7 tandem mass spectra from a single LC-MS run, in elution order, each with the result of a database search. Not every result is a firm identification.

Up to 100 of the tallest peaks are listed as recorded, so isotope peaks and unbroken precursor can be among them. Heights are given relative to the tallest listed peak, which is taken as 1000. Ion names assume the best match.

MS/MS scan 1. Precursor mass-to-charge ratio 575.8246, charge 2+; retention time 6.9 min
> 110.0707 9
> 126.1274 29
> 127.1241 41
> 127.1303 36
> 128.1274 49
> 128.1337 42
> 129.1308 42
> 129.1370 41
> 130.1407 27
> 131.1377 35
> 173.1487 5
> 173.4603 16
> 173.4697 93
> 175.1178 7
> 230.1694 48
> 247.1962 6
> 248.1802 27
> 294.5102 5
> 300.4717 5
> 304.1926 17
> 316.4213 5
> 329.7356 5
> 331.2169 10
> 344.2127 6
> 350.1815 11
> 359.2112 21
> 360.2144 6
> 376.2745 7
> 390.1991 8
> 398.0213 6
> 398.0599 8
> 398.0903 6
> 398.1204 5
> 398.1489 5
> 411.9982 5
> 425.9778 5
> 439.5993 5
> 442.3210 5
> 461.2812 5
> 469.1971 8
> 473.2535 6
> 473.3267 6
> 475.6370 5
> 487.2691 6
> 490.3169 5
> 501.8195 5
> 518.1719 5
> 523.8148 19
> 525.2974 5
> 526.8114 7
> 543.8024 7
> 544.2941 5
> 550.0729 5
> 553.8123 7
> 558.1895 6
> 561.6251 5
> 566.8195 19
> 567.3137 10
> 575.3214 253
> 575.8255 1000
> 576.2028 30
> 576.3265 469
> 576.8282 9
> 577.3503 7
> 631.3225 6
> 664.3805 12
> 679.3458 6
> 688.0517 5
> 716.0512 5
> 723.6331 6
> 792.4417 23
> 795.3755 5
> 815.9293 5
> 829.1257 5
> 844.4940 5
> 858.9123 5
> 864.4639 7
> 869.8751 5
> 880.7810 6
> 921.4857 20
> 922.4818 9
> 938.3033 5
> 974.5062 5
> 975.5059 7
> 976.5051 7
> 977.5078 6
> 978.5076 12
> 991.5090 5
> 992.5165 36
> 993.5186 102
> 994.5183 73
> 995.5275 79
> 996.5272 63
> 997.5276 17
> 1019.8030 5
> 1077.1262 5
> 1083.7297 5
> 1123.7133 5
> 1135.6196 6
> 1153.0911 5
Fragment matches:
y1 +K[+229.1629]	376.2745
y5	664.3805
y6 +Q	792.4417
b1 +[+229.1629]-E	359.2112
b2 +Q	487.2691
b3 +G	544.2941
b4 +S	631.3225
a1	331.2169
precursor-H2O 2+	566.8195
precursor-NH3 2+	567.3137
precursor 2+	575.8255
whole tag	230.1694
reporter	126.1274
reporter	127.1241
reporter	127.1303
reporter	128.1274
reporter	128.1337
reporter	129.1308
reporter	129.1370
reporter	130.1407
reporter	131.1377
b1 iso1	360.2144
precursor 2+ iso1	576.3265
precursor 2+ iso2	576.8282
Suggested sequence: [+229.1629]-EQGSSGK[+229.1629] - tentative

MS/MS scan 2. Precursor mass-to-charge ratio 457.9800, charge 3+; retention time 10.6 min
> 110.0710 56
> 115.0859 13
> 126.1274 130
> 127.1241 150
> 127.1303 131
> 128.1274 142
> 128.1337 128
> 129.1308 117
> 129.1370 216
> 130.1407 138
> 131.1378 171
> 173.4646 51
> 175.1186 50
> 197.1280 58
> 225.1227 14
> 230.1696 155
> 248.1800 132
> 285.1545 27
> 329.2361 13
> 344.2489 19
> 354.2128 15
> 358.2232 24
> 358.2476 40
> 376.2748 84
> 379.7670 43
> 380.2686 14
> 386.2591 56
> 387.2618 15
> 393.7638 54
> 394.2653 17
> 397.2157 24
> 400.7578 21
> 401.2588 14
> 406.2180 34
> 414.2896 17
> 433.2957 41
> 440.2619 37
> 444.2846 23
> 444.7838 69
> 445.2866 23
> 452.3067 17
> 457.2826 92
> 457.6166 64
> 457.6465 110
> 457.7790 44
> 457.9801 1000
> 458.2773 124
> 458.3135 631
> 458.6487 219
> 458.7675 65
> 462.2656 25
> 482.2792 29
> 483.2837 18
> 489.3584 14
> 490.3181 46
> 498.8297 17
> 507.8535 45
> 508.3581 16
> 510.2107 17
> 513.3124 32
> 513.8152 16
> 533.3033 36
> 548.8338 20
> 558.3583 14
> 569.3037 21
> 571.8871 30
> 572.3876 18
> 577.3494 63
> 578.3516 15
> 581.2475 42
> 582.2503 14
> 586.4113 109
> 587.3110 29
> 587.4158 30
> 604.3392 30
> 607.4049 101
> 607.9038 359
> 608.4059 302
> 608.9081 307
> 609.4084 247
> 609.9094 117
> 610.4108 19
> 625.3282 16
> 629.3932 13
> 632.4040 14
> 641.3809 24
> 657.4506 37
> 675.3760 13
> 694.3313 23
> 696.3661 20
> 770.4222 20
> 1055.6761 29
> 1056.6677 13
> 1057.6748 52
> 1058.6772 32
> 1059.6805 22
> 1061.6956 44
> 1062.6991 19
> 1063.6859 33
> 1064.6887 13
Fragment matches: no ion series assigned
Suggested sequence: no peptide assigned

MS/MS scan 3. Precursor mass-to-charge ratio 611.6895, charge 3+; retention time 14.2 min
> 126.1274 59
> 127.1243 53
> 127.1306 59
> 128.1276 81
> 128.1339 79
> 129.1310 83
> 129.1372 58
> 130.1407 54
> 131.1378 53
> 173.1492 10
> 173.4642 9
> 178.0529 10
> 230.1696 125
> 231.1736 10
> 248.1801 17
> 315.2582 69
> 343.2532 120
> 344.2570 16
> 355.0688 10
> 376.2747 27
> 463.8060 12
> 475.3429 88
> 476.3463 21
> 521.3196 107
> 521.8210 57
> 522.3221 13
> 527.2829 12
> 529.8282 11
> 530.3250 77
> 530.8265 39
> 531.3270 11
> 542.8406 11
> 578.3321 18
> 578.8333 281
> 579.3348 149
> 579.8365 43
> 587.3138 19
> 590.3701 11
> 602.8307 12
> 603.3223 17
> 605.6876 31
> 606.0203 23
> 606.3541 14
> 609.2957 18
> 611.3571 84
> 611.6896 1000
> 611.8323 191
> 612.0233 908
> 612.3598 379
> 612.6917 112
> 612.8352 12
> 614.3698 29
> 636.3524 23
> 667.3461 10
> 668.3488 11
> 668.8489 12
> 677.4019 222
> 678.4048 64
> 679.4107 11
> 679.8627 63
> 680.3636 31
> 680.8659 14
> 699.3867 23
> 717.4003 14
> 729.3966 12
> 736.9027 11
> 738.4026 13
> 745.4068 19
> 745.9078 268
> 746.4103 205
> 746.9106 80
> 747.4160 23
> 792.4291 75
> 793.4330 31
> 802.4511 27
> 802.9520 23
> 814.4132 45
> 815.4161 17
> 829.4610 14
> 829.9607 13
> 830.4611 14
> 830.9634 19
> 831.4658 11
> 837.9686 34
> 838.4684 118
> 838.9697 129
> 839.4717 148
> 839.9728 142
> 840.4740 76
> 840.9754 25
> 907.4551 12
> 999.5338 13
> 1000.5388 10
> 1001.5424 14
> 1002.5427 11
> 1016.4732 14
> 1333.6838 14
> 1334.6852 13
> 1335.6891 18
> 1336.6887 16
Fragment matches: no ion series assigned
Suggested sequence: unassigned

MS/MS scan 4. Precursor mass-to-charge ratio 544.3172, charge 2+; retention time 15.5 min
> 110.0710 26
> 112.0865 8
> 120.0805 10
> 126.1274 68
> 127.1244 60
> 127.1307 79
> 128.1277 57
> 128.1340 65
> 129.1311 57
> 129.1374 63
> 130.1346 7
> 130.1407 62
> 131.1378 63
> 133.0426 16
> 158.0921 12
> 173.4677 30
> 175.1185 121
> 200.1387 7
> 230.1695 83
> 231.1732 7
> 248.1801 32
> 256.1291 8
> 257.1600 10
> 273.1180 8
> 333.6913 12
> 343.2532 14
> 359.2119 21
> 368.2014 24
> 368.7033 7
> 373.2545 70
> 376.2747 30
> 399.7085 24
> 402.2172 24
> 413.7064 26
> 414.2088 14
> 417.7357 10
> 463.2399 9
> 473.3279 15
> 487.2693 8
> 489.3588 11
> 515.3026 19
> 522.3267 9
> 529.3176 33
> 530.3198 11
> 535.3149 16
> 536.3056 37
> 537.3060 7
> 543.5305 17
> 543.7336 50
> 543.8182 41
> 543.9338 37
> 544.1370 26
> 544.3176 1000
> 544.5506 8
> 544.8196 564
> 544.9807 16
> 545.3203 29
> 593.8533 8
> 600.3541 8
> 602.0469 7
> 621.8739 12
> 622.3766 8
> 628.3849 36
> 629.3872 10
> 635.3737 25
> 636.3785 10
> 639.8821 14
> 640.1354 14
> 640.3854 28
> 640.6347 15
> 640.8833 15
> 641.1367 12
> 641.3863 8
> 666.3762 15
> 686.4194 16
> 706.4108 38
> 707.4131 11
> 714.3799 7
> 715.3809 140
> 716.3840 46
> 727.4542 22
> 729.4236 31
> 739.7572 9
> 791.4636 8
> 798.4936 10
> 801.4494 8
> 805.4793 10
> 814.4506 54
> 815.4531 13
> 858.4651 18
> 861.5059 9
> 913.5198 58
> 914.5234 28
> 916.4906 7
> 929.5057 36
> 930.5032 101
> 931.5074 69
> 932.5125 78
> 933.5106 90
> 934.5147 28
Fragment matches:
y1 +R	175.1185
y6	686.4194
y7 +D	801.4494
b2 +[+229.1629]-GD	402.2172
b3 +I	515.3026
b4 +I	628.3849
b5 +V	727.4542
b6 +A	798.4936
b7 +D	913.5198
y1-NH3	158.0921
y2-NH3	273.1180
precursor-H2O 2+	535.3149
precursor 2+	544.3176
R-NH3 immonium	112.0865
whole tag	230.1695
reporter	126.1274
reporter	127.1244
reporter	127.1307
reporter	128.1277
reporter	128.1340
reporter	129.1311
reporter	129.1374
reporter	130.1346
reporter	130.1407
reporter	131.1378
whole tag iso1	231.1732
precursor 2+ iso1	544.8196
precursor 2+ iso2	545.3203
b4 iso1	629.3872
b7 iso1	914.5234
Suggested sequence: [+229.1629]-GDIIVADR - good
Precursor mass error: -3.5 ppm | Protein match: serine C-palmitoyltransferase (CTHT_0017610, G0S2L1)

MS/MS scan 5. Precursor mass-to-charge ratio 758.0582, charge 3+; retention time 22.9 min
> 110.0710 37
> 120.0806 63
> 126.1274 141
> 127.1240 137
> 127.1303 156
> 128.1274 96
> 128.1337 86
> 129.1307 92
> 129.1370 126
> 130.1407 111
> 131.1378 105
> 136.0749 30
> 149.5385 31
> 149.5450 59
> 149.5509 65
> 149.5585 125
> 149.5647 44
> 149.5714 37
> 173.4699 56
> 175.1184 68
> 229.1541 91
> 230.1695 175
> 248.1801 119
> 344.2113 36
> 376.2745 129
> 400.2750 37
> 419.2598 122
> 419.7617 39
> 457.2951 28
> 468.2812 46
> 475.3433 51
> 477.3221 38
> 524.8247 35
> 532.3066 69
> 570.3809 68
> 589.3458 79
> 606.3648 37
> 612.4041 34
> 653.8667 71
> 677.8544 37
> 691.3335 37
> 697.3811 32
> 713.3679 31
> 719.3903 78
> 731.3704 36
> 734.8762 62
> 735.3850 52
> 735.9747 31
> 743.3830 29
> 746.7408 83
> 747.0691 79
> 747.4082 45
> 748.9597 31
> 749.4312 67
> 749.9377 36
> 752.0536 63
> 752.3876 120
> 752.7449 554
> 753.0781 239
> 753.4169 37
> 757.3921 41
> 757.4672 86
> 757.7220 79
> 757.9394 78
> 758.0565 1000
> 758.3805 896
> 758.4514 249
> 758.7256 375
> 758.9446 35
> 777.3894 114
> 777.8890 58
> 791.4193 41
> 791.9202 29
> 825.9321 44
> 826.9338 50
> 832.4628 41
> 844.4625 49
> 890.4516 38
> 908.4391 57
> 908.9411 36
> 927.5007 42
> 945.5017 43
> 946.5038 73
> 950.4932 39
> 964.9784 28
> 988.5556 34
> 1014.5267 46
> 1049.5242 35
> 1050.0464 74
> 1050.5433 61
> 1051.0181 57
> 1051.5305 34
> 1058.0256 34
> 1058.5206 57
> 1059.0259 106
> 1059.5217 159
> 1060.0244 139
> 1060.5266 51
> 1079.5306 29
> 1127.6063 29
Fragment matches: no ion series assigned
Suggested sequence: unassigned

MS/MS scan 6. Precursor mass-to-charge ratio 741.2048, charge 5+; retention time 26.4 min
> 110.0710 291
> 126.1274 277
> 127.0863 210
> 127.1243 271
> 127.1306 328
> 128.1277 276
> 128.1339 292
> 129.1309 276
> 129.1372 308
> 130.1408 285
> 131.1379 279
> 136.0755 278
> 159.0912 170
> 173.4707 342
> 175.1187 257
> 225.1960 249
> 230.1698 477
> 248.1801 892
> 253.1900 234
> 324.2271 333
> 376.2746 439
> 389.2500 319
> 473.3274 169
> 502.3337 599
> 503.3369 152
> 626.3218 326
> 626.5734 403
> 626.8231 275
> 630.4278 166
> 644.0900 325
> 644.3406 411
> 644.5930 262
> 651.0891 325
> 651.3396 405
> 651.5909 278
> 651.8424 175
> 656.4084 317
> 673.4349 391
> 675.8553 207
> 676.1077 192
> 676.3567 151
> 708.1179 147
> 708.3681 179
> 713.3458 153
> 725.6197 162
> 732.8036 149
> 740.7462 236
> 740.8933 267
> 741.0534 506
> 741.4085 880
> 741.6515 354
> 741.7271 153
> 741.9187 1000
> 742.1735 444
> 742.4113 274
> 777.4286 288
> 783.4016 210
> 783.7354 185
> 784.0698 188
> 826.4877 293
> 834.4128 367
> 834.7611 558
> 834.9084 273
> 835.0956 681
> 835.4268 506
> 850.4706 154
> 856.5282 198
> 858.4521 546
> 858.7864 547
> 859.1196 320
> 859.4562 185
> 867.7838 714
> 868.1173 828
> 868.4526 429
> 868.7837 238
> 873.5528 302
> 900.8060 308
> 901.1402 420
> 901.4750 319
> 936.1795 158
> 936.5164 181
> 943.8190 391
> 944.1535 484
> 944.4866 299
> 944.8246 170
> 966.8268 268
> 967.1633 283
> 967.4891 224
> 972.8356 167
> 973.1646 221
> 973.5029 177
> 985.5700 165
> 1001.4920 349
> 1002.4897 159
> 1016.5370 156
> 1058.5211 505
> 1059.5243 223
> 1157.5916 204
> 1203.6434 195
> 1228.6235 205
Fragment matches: no ion series assigned
Suggested sequence: none found

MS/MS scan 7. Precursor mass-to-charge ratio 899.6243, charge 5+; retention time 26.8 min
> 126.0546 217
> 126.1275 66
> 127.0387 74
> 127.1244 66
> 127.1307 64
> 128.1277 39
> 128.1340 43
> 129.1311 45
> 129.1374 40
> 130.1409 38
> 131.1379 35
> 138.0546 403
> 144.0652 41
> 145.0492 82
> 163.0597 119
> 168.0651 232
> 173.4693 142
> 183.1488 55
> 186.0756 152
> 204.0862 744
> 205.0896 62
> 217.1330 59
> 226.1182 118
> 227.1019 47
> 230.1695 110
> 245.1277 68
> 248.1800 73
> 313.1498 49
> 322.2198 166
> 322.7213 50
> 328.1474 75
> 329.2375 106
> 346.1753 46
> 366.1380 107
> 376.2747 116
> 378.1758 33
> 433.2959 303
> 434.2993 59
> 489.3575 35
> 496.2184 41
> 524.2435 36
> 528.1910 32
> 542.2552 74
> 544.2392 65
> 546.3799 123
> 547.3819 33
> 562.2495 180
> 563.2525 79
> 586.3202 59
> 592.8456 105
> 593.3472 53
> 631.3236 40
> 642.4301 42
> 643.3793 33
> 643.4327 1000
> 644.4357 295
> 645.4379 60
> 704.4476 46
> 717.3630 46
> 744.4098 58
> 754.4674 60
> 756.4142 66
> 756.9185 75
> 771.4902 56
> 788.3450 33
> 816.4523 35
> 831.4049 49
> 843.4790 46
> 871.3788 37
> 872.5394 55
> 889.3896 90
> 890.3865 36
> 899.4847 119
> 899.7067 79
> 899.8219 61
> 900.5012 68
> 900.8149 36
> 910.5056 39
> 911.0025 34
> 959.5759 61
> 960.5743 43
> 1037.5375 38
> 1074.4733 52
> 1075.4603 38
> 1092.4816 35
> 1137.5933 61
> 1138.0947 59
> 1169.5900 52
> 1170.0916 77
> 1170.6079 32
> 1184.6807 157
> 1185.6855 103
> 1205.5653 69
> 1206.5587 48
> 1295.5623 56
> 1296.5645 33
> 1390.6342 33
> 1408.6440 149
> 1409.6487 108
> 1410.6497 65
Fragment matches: no ion series assigned
Suggested sequence: no reliable match

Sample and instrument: The sample analysed here came from Thermochaetoides thermophila. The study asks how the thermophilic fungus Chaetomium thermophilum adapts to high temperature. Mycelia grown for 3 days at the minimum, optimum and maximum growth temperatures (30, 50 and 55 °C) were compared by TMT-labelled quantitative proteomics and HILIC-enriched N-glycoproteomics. The proteins underwent trypsin digestion. For these measurements the instrument was Q Exactive Plus and fragmentation was done by HCD.